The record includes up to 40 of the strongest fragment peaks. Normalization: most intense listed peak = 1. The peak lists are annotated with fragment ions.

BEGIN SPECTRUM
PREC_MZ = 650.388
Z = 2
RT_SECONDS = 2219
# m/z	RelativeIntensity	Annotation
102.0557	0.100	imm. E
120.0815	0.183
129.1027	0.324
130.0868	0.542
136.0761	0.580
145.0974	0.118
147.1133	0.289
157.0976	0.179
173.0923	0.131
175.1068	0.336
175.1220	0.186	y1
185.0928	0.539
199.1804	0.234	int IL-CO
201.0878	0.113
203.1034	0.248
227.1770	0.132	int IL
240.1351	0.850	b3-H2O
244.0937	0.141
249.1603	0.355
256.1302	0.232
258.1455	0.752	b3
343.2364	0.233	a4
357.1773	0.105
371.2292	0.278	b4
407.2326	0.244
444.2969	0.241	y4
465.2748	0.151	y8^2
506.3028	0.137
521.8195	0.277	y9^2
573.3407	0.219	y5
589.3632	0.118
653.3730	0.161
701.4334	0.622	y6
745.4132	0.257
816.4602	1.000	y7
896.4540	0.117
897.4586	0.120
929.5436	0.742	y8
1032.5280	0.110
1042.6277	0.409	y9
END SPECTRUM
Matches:
1. GSILIDKEGLVR [near certain, 99%]
Modifications: none
Elemental formula: C57H102N16O18
Theoretical neutral mass: 1298.7558 Da
Bonds covered: 7 of 11
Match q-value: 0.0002
Measured neutral mass: 1298.761 Da
Stretches of unproven order: G1-I3, G9-V11
Probable second peptide in the scan: TTAENEFVM(+15.99)LK (2+, m/z 649.82): y1 147.1133, b2 203.1034, y3 407.2326, y4 506.3028, y5 653.3730, y7 896.4540

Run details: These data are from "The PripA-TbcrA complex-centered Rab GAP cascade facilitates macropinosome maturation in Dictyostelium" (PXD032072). Origin (species): Dictyostelium discoideum. The sample was digested using trypsin. The fragmentation method was HCD, and the measurements were made on Q Exactive.